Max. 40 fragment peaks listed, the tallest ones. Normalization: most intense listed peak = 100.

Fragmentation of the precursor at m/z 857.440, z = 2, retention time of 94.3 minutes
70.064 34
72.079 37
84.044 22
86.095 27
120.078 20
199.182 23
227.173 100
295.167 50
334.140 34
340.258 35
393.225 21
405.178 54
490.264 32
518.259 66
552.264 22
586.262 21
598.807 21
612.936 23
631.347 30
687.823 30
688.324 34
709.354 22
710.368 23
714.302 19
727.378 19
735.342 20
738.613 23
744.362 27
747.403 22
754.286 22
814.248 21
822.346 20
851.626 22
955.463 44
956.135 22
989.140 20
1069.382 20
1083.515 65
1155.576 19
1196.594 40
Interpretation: ADFALIQNDVAYFAR
Reliability: favoured
Lower-ranked matches: none close
Measured neutral mass: 1712.865 Da
Assignments: 393.225 -> y(3)+ +FAR, 955.463 -> y(8)+, 1083.515 -> y(9)+ +Q, 1196.594 -> y(10)+ +I, 598.807 -> y(10)++, 334.140 -> b(3)+ +ADF, 405.178 -> b(4)+ +A, 518.259 -> b(5)+ +L, 631.347 -> b(6)+ +I, 709.354 -> y(6)-NH3+, 490.264 -> a(5)+, 72.079 -> Imm-V, 84.044 -> Imm-Q-NH3, 86.095 -> Imm-L/I, 120.078 -> Imm-F

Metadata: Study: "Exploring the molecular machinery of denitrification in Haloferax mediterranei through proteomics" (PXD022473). Organism(s): Haloferax mediterranei ATCC 33500. The peptides result from digestion with trypsin. Fragmented by CID.